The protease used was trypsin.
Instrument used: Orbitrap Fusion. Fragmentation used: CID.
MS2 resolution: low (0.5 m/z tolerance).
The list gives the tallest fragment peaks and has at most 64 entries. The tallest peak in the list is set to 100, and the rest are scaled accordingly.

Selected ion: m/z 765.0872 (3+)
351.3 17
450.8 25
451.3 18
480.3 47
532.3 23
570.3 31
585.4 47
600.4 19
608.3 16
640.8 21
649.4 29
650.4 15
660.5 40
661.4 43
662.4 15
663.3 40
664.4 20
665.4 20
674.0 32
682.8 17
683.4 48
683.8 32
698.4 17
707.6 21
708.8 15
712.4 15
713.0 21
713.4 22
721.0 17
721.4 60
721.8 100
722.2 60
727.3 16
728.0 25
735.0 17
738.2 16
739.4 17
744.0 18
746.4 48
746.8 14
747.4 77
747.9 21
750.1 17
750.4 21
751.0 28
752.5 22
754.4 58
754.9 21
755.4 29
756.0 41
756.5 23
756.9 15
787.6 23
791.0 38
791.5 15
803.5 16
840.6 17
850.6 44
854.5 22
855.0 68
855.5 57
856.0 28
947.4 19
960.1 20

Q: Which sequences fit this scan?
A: (+304.21)-K(+304.21)YPYWPHQPIENL (prob. 95%)

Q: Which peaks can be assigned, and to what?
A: 450.8 [b2++] | 585.4 [y5] | 674.0 [b5++] | 713.4 [y6] | 722.2 [b6++] | 791.0 [b7++] | 850.6 [y7] | 855.0 [b8++] | 947.4 [y8] | 960.1 [b10++]

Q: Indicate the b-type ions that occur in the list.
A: b2, b5, b6, b7, b8 and b10.

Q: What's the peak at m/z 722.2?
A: That peak, m/z 722.2, is b6++: the first 6 residues (KYPYWP), charge 2+.

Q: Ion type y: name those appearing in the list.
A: y5, y6, y7 and y8.

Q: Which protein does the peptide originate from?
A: ATP synthase peripheral stalk subunit d, mitochondrial (Atp5pd, P31399), residues 149 to 161.